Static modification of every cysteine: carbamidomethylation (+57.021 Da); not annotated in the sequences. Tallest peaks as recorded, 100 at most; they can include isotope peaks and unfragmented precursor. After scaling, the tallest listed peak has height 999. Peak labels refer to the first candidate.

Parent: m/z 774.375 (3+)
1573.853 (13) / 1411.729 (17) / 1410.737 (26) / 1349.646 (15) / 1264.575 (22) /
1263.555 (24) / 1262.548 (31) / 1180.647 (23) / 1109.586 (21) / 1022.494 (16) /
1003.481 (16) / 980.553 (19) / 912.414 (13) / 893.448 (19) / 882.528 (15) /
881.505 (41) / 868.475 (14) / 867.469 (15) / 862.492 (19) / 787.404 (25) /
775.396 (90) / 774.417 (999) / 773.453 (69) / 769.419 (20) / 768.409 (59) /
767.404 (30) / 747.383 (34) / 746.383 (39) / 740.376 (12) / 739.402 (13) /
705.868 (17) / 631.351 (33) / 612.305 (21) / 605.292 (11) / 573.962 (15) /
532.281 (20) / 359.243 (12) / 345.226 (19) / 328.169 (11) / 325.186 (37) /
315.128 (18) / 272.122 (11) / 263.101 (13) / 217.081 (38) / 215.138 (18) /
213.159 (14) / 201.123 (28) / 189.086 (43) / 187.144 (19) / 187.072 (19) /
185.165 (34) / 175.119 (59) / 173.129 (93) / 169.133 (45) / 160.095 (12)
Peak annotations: 175.12: y1, 189.09: a2, 217.08: b2, 532.28: y5, 631.35: y6, 705.87: y13^2, 768.41: y7, 769.42: y7 isotope, 787.40: y14^2, 881.51: y8, 980.55: y9, 1109.59: y10, 1180.65: y11, 1410.74: y13, 1411.73: y13 isotope
Matches:
- SEEGMTLYTEAEVLHVSAQAR: 99%
Modified residues: none; Chemical formula: C98H157N27O36S; Theoretical neutral mass: 2320.1005 Da; Explained intensity: 19%; Bond coverage: 11 of 20; Taxon: Cupriavidus metallidurans; Precursor neutral mass: 2320.103 Da

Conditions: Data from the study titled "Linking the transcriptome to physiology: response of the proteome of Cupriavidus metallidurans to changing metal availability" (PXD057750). Sample organism: Cupriavidus metallidurans CH34. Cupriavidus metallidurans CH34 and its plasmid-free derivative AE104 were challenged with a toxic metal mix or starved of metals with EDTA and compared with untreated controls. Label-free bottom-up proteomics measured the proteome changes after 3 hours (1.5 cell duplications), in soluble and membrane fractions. Sample conditions: medium: Tris-buffered mineral salt medium with sodium gluconate. Digestion was done with trypsin. The instrument in this experiment was Orbitrap Exploris 480; ions were fragmented by HCD.